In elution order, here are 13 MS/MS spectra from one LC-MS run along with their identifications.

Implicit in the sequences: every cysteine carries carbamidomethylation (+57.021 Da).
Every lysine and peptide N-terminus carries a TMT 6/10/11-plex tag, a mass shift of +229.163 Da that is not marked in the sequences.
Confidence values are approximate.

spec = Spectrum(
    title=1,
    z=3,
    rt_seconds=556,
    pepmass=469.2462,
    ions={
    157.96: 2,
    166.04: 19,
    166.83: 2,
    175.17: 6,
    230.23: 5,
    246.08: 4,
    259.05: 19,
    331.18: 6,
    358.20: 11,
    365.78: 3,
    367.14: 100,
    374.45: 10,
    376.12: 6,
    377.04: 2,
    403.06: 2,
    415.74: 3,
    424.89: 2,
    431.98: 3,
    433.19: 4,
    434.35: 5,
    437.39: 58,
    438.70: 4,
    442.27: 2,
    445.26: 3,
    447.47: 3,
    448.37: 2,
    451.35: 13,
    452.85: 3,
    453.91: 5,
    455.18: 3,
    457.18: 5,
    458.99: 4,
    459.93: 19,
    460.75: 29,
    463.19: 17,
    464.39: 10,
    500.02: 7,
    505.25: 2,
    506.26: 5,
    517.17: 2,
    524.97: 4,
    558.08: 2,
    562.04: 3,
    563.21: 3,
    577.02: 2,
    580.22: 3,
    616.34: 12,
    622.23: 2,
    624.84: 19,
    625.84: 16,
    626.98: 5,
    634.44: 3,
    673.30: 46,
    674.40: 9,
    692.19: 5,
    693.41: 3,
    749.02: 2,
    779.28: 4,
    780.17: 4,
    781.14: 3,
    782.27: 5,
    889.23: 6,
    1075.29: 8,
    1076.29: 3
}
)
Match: QLSDSEGERR
Conf.: 0.99
Modifications: only the fixed ones | Mass error: +0.5 ppm | Precursor neutral mass: 1404.717 Da
Ions assigned: y1 175.17 | y2 331.18 | y2(2+) 166.04 | y4 517.17 | y4(2+) 259.05 | y6(2+) 367.14 | y7(2+) 424.89 | y9(2+) 524.97 | b1 358.20 | b4 673.30 | b6(2+) 445.26 | b9(2+) 616.34 | y3 or y8-NH3(2+) 459.93 | prec-H2O(3+) 463.19 | b4 iso1 674.40

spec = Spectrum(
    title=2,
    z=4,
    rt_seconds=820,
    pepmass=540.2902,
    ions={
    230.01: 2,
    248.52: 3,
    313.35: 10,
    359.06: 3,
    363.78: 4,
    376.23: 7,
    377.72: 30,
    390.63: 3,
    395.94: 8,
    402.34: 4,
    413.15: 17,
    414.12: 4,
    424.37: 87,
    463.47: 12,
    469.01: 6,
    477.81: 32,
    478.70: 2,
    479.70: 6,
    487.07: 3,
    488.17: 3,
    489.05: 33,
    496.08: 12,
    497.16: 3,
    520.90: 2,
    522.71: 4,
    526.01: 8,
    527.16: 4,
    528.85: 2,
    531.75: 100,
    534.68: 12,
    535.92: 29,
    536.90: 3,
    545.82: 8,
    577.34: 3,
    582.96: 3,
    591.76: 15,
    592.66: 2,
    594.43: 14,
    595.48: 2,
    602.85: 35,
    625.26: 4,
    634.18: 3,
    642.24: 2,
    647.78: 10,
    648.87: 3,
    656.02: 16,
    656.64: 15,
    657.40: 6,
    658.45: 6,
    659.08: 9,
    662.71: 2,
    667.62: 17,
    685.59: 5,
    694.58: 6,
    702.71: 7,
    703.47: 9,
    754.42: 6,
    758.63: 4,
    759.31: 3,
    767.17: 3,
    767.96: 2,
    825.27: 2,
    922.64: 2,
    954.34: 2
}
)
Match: EHEEAENNEGGKK
Conf.: 0.99
Modifications: only the fixed ones | Mass error: +2.1 ppm | Precursor neutral mass: 2157.132 Da
Ions assigned: y1 376.23 | y3(2+) 395.94 | y4(2+) 424.37 | y5(2+) 489.05 | y6(2+) 545.82 | y7(2+) 602.85 | y8(2+) 667.62 | b2 496.08 | b3 625.26 | b3(2+) 313.35 | b4 754.42 | b4(2+) 377.72 | b5 825.27 | b5(2+) 413.15 | b6 954.34 | b6(2+) 477.81 | b7(2+) 534.68 | b8(2+) 591.76 | b9(2+) 656.64 | b7-H2O(2+) 526.01 | b9-NH3(2+) or b9-H2O(2+) 647.78 | prec-H2O(4+) 535.92 | b2 iso1 497.16

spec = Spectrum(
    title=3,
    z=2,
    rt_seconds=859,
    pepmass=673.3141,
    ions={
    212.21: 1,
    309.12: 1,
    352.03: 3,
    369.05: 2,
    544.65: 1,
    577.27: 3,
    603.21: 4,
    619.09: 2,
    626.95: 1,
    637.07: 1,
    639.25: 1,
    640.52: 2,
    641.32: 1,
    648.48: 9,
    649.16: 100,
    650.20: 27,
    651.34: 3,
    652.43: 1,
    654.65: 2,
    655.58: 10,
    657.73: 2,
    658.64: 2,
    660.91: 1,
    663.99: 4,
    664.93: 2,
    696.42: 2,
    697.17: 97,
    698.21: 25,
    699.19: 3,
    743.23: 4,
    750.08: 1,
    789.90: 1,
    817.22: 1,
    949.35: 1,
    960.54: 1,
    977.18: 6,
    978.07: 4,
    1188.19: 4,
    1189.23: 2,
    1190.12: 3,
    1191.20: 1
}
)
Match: GCSDPACPPR
Conf.: 0.85
Modifications: only the fixed ones | Mass error: +1.4 ppm | Precursor neutral mass: 1344.614 Da
Ions assigned: y3 369.05 | y6 697.17 | b4 649.16 | b7 977.18 | y3-NH3 352.03 | b4 iso1 650.20 | y6 iso1 698.21 | b7 iso1 978.07

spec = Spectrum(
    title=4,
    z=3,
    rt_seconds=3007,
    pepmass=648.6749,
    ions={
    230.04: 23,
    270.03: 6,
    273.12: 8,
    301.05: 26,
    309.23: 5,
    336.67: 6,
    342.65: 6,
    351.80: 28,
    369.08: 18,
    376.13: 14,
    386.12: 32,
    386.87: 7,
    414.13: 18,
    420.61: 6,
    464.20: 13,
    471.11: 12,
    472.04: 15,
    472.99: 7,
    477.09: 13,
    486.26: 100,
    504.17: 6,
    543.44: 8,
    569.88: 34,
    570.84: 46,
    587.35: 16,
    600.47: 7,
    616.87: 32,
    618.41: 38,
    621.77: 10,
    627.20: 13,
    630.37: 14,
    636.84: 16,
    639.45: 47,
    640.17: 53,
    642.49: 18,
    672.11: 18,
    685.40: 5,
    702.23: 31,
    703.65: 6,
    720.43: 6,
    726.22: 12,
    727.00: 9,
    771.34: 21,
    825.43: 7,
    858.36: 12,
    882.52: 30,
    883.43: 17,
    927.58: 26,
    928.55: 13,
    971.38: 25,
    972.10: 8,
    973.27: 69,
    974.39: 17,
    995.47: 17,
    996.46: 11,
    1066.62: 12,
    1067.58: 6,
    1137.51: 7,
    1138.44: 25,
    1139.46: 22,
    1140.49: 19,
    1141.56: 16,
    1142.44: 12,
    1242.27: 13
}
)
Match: DGGAAAVSDPGDPTQK
Conf.: 0.90
Modifications: only the fixed ones | Mass error: +1.4 ppm | Precursor neutral mass: 1943.003 Da
Ions assigned: y1 376.13 | y2 504.17 | y4 702.23 | y4(2+) 351.80 | y7 971.38 | y9(2+) 587.35 | y10(2+) 636.84 | b6(2+) 336.67 | b7 771.34 | b7(2+) 386.12 | b8 858.36 | b9 973.27 | b12 1242.27 | b12(2+) 621.77 | b8-H2O(2+) 420.61 | y7(2+) or y2-H2O 486.26 | b6 or y11(2+) 672.11 | prec-H2O(3+) 642.49 | b9 iso1 974.39

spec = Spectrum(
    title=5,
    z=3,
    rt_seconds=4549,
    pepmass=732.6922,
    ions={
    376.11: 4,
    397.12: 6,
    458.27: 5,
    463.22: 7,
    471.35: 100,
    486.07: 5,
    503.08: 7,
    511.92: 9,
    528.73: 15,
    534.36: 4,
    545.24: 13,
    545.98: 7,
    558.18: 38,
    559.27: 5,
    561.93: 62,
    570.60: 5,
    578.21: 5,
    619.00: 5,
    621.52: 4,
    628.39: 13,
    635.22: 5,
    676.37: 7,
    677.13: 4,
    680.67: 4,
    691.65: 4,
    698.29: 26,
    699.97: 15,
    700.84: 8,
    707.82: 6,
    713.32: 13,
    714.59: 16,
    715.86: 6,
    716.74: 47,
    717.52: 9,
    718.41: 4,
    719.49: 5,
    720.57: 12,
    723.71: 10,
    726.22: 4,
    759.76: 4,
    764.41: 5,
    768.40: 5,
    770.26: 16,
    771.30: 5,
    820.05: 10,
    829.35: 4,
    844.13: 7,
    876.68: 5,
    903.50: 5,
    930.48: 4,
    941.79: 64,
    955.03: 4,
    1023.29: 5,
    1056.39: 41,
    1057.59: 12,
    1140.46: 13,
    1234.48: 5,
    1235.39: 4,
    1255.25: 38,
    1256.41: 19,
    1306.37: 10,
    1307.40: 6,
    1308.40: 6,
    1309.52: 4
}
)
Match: ASAVPDPSSVDPPSDPSADR
Conf.: 0.90
Modifications: only the fixed ones | Mass error: +0.1 ppm | Precursor neutral mass: 2195.055 Da
Ions assigned: y5 545.24 | y8 844.13 | y9(2+) 471.35 | y10 1056.39 | y10(2+) 528.73 | y11(2+) 578.21 | y16(2+) 820.05 | b4 558.18 | b6 770.26 | b10 1140.46 | b11 1255.25 | b11(2+) 628.39 | b10-H2O(2+) 561.93 | b4 iso1 559.27 | y10 iso1 1057.59 | b11 iso1 1256.41

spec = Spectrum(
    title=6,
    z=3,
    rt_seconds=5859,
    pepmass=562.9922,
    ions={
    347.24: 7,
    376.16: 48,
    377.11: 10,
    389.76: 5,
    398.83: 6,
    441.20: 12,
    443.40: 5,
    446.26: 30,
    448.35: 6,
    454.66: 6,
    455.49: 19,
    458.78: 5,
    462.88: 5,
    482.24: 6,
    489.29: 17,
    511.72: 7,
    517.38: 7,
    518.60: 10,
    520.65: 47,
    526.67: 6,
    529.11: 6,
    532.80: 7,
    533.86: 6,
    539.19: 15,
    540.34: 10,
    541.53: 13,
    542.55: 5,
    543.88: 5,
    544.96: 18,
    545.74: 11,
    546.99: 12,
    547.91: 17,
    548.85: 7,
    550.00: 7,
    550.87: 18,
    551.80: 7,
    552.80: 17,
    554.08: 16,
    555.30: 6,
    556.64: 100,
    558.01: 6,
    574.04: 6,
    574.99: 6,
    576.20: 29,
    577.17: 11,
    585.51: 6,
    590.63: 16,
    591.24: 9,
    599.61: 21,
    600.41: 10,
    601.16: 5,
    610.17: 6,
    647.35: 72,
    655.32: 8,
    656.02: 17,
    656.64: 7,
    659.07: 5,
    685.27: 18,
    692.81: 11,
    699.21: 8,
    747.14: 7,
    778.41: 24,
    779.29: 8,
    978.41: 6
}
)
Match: DQHVSIMASLK
Conf.: 0.99
Modifications: only the fixed ones | Mass error: +0.4 ppm | Precursor neutral mass: 1685.955 Da
Ions assigned: y1 376.16 | y2 489.29 | y3 576.20 | y4 647.35 | y5 778.41 | y8(2+) 539.19 | b3 610.17 | b5(2+) 398.83 | b6(2+) 455.49 | b7(2+) 520.65 | y6(2+) or b6-H2O(2+) 446.26 | y1 iso1 377.11 | y3 iso1 577.17

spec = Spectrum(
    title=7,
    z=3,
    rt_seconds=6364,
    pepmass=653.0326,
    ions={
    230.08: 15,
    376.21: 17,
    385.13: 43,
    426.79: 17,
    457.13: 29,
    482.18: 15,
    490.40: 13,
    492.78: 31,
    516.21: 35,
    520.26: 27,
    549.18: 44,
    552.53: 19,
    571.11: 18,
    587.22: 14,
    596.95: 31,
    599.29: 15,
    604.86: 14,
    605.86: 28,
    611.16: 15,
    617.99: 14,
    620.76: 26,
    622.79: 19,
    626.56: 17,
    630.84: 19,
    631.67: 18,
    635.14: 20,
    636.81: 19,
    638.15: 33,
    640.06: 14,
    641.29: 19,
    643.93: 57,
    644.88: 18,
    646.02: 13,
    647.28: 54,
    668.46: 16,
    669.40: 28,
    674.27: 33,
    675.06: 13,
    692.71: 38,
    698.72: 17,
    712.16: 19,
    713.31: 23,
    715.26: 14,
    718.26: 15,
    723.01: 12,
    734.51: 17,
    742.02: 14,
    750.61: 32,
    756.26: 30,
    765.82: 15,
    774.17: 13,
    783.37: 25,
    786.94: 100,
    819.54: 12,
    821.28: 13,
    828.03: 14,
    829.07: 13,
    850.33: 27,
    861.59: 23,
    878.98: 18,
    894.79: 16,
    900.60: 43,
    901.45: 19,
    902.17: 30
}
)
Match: NLPGPGQTLHNVDLPR
Conf.: 0.95
Modifications: only the fixed ones | Mass error: +0.8 ppm | Precursor neutral mass: 1956.076 Da
Ions assigned: y3 385.13 | y5 599.29 | y6 713.31 | y7 850.33 | y10(2+) 596.95 | y12(2+) 674.27 | y14(2+) 750.61 | b2 457.13 | b4 611.16 | b10(2+) 622.79 | b13(2+) 786.94 | y8(2+) or y4-H2O 482.18 | prec-H2O(3+) 647.28

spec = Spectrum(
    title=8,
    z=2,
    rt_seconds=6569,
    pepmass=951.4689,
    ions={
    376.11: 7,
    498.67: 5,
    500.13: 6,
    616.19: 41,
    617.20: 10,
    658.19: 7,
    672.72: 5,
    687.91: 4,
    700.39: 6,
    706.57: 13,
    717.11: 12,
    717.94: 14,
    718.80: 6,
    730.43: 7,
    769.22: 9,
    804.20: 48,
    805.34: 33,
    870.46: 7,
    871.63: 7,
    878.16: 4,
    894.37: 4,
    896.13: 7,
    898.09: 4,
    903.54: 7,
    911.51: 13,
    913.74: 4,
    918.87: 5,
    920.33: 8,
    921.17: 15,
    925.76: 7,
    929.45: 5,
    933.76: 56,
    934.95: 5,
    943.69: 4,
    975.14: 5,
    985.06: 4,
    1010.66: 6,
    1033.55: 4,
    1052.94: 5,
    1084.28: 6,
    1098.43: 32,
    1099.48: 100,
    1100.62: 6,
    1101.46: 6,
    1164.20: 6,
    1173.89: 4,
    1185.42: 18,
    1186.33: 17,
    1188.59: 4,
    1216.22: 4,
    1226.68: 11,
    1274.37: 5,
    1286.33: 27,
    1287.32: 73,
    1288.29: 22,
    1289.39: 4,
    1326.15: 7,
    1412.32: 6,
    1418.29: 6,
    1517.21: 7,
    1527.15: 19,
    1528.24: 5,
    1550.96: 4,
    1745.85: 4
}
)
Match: AALGDNVDISTPNDGDV
Conf.: 0.90
Modifications: only the fixed ones | Mass error: +0.8 ppm | Precursor neutral mass: 1900.923 Da
Ions assigned: y6 616.19 | y7 717.11 | y8 804.20 | b7 870.46 | b9 1098.43 | b10 1185.42 | b11 1286.33 | y6 iso1 617.20 | b10 iso1 1186.33

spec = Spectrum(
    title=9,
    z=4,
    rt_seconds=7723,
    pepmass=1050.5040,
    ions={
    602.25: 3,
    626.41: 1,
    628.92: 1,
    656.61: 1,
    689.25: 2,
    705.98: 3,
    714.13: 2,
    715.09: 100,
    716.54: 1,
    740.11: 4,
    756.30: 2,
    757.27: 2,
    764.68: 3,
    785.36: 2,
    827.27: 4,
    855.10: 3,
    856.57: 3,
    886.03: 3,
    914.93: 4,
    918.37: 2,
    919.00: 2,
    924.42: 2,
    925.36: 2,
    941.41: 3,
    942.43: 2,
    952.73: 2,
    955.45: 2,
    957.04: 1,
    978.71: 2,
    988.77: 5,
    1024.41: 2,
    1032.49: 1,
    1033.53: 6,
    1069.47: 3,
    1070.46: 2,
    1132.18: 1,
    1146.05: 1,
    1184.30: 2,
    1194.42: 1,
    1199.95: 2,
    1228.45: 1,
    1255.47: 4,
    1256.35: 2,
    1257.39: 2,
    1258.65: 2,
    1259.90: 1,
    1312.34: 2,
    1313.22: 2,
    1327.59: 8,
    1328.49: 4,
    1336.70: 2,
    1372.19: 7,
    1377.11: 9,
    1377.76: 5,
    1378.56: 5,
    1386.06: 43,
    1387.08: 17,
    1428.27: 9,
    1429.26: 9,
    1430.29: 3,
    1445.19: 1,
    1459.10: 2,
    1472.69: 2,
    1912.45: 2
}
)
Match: IVEGQGQGADAGPSADEVNNNTCSAVPPEGLMDSPEK
Conf.: 0.90
Modifications: only the fixed ones | Mass error: +0.8 ppm | Precursor neutral mass: 4197.987 Da
Ions assigned: y3 602.25 | y4 689.25 | y11(2+) 715.09 | b7 941.41 | b9 1069.47 | b11 1255.47 | b26(2+) 1386.06 | b7-NH3 924.42 | b25-H2O(2+) 1327.59 | b26-H2O(2+) 1377.11 | b7 iso1 942.43 | b9 iso1 1070.46 | b11 iso1 1256.35

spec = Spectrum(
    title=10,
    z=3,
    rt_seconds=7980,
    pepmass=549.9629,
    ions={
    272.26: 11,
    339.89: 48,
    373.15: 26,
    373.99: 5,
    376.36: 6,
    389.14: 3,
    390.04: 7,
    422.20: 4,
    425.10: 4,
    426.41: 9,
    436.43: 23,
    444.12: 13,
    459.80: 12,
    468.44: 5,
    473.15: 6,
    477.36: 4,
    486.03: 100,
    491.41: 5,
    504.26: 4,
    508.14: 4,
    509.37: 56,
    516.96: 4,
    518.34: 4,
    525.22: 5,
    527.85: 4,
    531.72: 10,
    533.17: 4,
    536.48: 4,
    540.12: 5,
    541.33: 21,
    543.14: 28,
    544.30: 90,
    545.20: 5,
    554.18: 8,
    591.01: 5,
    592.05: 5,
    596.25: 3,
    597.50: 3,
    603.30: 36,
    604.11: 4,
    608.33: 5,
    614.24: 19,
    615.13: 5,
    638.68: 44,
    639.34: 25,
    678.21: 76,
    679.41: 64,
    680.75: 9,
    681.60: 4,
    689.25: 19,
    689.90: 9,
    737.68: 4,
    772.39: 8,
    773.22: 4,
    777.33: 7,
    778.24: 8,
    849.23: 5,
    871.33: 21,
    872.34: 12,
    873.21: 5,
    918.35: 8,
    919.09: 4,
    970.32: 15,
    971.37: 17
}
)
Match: IQADDVVPCFVR
Conf.: 0.90
Modifications: only the fixed ones | Mass error: +0.9 ppm | Precursor neutral mass: 1646.867 Da
Ions assigned: y5 678.21 | y5(2+) 339.89 | y6 777.33 | y6(2+) 389.14 | y9(2+) 554.18 | b5 772.39 | b6 871.33 | b6(2+) 436.43 | b7 970.32 | b7(2+) 486.03 | b9(2+) 614.24 | b4-H2O 639.34 | b5 iso1 773.22 | b6 iso1 872.34

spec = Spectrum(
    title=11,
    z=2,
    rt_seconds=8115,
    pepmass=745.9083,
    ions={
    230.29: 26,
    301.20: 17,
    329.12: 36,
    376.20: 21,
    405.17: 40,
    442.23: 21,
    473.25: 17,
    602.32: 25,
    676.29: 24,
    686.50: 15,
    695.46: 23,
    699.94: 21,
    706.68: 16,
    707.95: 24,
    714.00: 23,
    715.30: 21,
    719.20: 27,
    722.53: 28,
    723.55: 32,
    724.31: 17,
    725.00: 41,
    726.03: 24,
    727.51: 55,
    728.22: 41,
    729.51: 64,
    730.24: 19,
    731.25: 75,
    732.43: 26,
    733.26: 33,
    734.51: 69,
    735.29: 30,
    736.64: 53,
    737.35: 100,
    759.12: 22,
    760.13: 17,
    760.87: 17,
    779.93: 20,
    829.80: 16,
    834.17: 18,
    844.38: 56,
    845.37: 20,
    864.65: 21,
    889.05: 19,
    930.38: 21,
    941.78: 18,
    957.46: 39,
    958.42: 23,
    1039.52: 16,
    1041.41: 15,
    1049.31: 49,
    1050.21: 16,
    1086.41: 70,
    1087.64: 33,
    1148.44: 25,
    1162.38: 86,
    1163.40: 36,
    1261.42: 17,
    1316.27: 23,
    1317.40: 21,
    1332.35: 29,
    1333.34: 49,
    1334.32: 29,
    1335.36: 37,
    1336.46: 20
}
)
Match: VICELLETER
Conf.: 0.99
Modifications: only the fixed ones | Mass error: +0.5 ppm | Precursor neutral mass: 1489.802 Da
Ions assigned: y3 405.17 | y8 1049.31 | y9 1162.38 | b1 329.12 | b2 442.23 | b3 602.32 | b4 731.25 | b5 844.38 | b6 957.46 | b7 1086.41 | a1 301.20 | prec-H2O(2+) 736.64 | b4 iso1 732.43 | b5 iso1 845.37 | b6 iso1 958.42 | y8 iso1 1050.21 | y9 iso1 1163.40

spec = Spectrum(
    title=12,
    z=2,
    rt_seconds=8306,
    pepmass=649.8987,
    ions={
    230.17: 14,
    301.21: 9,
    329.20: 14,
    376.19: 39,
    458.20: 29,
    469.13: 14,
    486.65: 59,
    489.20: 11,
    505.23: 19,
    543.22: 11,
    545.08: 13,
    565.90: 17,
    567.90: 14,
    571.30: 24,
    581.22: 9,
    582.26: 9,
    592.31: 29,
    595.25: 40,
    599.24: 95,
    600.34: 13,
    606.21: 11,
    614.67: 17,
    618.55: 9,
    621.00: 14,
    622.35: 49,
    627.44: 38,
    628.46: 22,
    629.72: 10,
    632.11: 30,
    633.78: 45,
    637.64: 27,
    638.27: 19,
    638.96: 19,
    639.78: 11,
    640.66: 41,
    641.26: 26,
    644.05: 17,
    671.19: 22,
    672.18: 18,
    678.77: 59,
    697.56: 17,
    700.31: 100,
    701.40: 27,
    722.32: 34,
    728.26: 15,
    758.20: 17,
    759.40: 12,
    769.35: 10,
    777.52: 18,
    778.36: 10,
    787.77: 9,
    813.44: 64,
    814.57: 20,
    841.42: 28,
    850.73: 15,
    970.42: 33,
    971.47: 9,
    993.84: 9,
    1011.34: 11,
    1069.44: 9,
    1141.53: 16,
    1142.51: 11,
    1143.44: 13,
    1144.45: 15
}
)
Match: VELEIPTIR
Conf.: 0.99
Modifications: only the fixed ones | Mass error: +1.5 ppm | Precursor neutral mass: 1297.783 Da
Ions assigned: y5 599.24 | y6 728.26 | y7 841.42 | y8 970.42 | b1 329.20 | b2 458.20 | b3 571.30 | b4 700.31 | b5 813.44 | a1 301.21 | a3 543.22 | prec-H2O(2+) 640.66 | y5 iso1 600.34 | b4 iso1 701.40 | b5 iso1 814.57 | y8 iso1 971.47

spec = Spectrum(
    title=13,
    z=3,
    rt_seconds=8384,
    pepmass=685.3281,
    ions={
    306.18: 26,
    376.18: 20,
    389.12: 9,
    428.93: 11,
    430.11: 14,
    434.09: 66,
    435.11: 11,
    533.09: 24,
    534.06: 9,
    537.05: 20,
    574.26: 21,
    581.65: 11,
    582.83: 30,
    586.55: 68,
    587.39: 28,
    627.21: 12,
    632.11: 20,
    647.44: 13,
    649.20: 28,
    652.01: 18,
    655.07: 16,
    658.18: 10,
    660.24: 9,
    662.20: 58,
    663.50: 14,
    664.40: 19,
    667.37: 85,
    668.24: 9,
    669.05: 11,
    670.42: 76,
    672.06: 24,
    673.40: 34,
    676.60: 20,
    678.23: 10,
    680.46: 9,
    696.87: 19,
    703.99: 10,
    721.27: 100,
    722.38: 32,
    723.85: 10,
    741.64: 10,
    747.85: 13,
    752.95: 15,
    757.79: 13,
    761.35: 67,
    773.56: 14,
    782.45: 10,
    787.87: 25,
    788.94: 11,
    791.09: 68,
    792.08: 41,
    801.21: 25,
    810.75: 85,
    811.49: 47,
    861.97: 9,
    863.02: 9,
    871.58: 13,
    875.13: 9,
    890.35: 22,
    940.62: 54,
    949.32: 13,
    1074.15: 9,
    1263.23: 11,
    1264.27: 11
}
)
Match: TGWFPADCVEEVQMR
Conf.: 0.99
Modifications: only the fixed ones | Mass error: +1.2 ppm | Precursor neutral mass: 2052.962 Da
Ions assigned: y2 306.18 | y3 434.09 | y4 533.09 | y5 662.20 | y6 791.09 | y7 890.35 | y11(2+) 667.37 | b4 721.27 | b8(2+) 582.83 | b9(2+) 632.11 | b10(2+) 696.87 | b11(2+) 761.35 | b12(2+) 810.75 | b13(2+) 875.13 | b14(2+) 940.62 | b3 or y9-H2O(2+) 574.26 | y3 iso1 435.11 | y4 iso1 534.06 | b4 iso1 722.38 | y6 iso1 792.08

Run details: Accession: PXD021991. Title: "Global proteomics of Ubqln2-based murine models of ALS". The study's record names Homo sapiens and Mus musculus. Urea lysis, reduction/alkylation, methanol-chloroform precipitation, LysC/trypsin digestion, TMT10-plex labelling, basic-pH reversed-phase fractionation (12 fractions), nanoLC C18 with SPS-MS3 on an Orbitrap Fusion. The sample: material: hippocampus; tmt channels: Ubqln2 knockout and wild type littermates mixed; method: TMT10-plex SPS-MS3, Orbitrap Fusion; fraction: 6. The digest was prepared with trypsin. The fragmentation method was CID. Fragment m/z values are accurate only to about 0.5.